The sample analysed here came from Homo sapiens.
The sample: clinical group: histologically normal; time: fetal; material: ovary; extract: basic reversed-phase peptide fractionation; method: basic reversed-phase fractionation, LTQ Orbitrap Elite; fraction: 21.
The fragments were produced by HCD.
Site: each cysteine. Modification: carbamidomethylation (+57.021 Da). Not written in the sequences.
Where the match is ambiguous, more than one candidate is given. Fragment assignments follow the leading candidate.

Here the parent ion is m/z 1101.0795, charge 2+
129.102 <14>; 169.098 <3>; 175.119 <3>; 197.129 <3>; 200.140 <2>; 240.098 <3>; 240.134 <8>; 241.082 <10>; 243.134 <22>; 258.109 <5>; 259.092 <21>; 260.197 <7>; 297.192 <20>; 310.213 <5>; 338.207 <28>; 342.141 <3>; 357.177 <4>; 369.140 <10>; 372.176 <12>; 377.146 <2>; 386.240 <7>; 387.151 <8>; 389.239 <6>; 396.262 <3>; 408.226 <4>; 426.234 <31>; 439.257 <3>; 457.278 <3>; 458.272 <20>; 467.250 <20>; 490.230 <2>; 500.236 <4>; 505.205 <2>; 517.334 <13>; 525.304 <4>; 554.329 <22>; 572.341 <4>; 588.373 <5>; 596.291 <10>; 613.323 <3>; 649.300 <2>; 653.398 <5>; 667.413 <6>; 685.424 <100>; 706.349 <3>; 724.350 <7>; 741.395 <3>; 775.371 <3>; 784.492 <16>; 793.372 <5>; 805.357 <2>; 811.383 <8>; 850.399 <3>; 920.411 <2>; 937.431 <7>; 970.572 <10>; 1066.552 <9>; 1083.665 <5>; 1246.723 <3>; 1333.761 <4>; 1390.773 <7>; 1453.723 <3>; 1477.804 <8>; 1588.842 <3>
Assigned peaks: 260.20 = y_2 +KL | 389.24 = y_3 +E | 517.33 = y_4 +K | 588.37 = y_5 +A | 685.42 = y_6 +P | 784.49 = y_7 +V | 970.57 = y_8 +W | 1083.67 = y_9 +I | 1246.72 = y_10 +Y | 1333.76 = y_11 +S | 1390.77 = y_12 +G | 1477.80 = y_13 +S | 338.21 = b_3 +(-17.03)-QII | 467.25 = b_4 +E | 596.29 = b_5 +E | 724.35 = b_6 +Q | 811.38 = b_7 +S | 667.41 = y_6-H2O | 1588.84 = y_14-NH3 | 793.37 = b_7-H2O | 850.40 = b_8-H2O | 937.43 = b_9-H2O | 197.13 = a_2 | 310.21 = a_3 | 439.26 = a_4 | 169.10 = internal PA | 200.14 = internal AK | 240.10 = internal EQ-H2O | 241.08 = internal EE-H2O | 243.13 = internal IE | 258.11 = internal EQ | 259.09 = internal EE | 297.19 = internal PAK | 369.14 = internal EEQ-H2O | 372.18 = internal IEE | 386.24 = internal KEK | 387.15 = internal EEQ | 396.26 = internal VPAK | 426.23 = internal PAKE | 457.28 = internal AKEK | 500.24 = internal IEEQ | 554.33 = internal PAKEK
Top candidate: (-17.03)-QIIEEQSGSYIWVPAKEKL, confident, 99%
Calculated monoisotopic mass: 2200.1416 Da | Bond coverage: 15 of 18 | Observed mass: 2200.144 Da | Order taken from the database: Q1-I3, K18-L19